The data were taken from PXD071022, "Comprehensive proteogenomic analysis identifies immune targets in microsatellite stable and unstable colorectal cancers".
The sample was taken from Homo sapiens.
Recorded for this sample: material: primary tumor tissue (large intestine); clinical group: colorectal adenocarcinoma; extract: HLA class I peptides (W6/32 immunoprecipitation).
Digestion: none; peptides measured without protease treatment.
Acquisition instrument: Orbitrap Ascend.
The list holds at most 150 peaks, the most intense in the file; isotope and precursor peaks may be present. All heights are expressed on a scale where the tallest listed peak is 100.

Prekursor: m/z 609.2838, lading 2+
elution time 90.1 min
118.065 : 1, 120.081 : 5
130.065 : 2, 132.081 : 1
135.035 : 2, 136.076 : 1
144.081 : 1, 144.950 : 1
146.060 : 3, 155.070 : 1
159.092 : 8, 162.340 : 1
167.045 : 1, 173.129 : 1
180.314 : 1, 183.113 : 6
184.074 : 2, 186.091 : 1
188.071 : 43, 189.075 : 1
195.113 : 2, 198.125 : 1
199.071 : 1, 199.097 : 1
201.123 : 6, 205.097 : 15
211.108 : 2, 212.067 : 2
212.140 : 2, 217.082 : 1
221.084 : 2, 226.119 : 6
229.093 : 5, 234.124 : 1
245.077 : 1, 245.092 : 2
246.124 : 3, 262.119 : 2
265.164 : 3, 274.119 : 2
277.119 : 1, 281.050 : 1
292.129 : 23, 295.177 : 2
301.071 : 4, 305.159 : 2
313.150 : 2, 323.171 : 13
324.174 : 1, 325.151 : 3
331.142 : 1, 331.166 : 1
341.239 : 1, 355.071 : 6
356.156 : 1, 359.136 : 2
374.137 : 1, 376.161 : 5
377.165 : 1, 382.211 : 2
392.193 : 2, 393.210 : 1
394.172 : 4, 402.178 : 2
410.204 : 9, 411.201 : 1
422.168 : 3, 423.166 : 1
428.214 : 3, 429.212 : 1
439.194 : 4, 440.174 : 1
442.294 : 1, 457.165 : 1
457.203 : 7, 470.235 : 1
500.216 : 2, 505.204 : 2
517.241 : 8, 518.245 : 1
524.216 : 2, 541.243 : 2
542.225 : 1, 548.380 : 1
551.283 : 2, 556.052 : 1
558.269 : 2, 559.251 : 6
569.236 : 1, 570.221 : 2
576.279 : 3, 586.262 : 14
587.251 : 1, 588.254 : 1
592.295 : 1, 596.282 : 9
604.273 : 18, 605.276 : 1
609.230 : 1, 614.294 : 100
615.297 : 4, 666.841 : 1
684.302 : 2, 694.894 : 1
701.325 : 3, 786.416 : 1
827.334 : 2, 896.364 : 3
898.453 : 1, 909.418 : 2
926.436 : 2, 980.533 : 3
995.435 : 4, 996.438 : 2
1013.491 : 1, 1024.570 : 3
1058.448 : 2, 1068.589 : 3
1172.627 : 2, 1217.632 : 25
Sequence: EVNNFPPQSW
Reliability: 99%
Alternative assignments: none found
Modified residues: none; Molecular formula: C56H76N14O17; Monoisotopic mass: 1216.5513 Da; Mass error: +1.4 ppm; Intensity explained: 59%; Backbone bonds with an ion: 5 of 9; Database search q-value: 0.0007; Protein match: AP-1 complex subunit gamma-1 (AP1G1, O43747); Species: Homo sapiens; Measured neutral mass: 1216.553 Da
Labelled peaks: 614.294 (y5) | 292.129 (y2) | 604.273 (b5) | 205.097 (y1) | 586.262 (b5-H2O) | 323.171 (internal-PPQ) | 596.282 (y5-H2O) | 410.204 (internal-PPQS) | 517.241 (y4) | 159.092 (Imm-W) | 457.203 (b4) | 201.123 (a2) | 226.119 (internal-PQ) | 120.081 (Imm-F) | 376.161 (internal-NNF) | 229.093 (internal-NN) | 439.194 (b4-H2O) | 615.297 (y5 isotope) | 576.279 (a5) | 701.325 (b6) | 325.151 (b3-H2O) | 926.436 (b8) | 402.178 (y3-H2O) | 313.150 (internal-PQS) | 500.216 (y4-NH3) | 195.113 (internal-PP) | 274.119 (y2-H2O) | 684.302 (b6-NH3) | 262.119 (internal-NF) | 909.418 (b8-NH3) | 211.108 (b2-H2O) | 440.174 (b4-NH3) | 587.251 (b5-NH3) | 234.124 (internal-NF-CO) | 588.254 (b5-NH3 isotope) | 605.276 (b5 isotope) | 198.125 (internal-PQ-CO) | 429.212 (a4) | 324.174 (internal-PPQ isotope) | 518.245 (y4 isotope) | 377.165 (internal-NNF isotope)